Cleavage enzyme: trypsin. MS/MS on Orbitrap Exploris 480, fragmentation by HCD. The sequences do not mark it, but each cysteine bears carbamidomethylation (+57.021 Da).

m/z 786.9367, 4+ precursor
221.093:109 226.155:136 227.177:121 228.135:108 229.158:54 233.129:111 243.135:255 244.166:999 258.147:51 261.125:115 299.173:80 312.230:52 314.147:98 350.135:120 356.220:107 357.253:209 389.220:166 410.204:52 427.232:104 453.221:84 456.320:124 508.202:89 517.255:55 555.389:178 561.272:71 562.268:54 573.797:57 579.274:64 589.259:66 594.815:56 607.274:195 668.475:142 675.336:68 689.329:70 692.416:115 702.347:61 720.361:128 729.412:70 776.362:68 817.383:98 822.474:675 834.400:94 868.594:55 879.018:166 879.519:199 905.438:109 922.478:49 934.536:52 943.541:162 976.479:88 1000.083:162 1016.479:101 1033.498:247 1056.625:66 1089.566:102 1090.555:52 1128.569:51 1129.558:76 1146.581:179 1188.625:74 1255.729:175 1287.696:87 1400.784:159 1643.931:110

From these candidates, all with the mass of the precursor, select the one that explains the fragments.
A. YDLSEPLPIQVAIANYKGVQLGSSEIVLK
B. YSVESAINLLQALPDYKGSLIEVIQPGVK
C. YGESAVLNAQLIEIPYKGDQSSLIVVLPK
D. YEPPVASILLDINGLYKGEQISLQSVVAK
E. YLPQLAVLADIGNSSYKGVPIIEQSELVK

C; YGESAVLNAQLIEIPYKGDQSSLIVVLPK. Matching the b and y ions to the spectrum gives 0 for A, 0 for B, 23 for C, 0 for D and 0 for E.

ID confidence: confident, 99%
Annotated peaks:
244.166,y2
357.253,y3
456.320,y4
555.389,y5
668.475,y6
868.594,y8
1255.729,y12
692.416,y13²⁺
1643.931,y15
822.474,y15²⁺
879.018,y16²⁺
943.541,y17²⁺
1000.083,y18²⁺
1056.625,y19²⁺
221.093,b2
350.135,b3
508.202,b5
607.274,b6
720.361,b7
834.400,b8
905.438,b9
1033.498,b10
1146.581,b11
226.155,y2-H2O
934.536,y17-H2O²⁺
589.259,b6-H2O
702.347,b7-H2O
817.383,b8-NH3
1016.479,b10-NH3
1128.569,b11-H2O
1129.558,b11-NH3
227.177,internal-LI
228.135,internal-LN
233.129,internal-PY-CO
243.135,internal-IE
258.147,internal-SAV
261.125,internal-PY
299.173,internal-LNA
312.230,internal-IVV
314.147,internal-NAQ
356.220,internal-LIE
389.220,internal-PYK
427.232,internal-LNAQ
561.272,internal-PYKGD
689.329,internal-PYKGDQ
879.519,y16²⁺ 13C